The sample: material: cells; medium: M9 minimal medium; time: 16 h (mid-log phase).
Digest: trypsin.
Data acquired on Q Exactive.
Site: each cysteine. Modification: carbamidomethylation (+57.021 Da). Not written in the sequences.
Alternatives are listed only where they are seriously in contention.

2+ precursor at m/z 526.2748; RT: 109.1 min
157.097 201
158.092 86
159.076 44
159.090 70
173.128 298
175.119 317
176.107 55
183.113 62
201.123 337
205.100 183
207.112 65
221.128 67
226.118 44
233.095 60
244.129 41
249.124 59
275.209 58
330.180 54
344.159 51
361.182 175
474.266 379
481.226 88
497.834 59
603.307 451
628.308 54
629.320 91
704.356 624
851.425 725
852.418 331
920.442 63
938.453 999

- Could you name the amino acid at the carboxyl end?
  The residue is arginine (R).

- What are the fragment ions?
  [(175.119, "y1 +R"), (361.182, "y3 +GE"), (474.266, "y4 +L"), (603.307, "y5 +E"), (704.356, "y6 +T"), (851.425, "y7 +F"), (938.453, "y8 +S"), (201.123, "b2 +IS"), (158.092, "y1-NH3"), (344.159, "y3-NH3"), (920.442, "y8-H2O"), (183.113, "b2-H2O"), (330.180, "b3-H2O"), (173.128, "a2"), (221.128, "internal-FT-CO"), (249.124, "internal-FT")]

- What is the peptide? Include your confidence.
  ISFTELGER 0.99

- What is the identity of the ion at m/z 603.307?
  m/z: 603.307 | Ion: y5 | Description: the last 5 residues (ELGER), charge 1+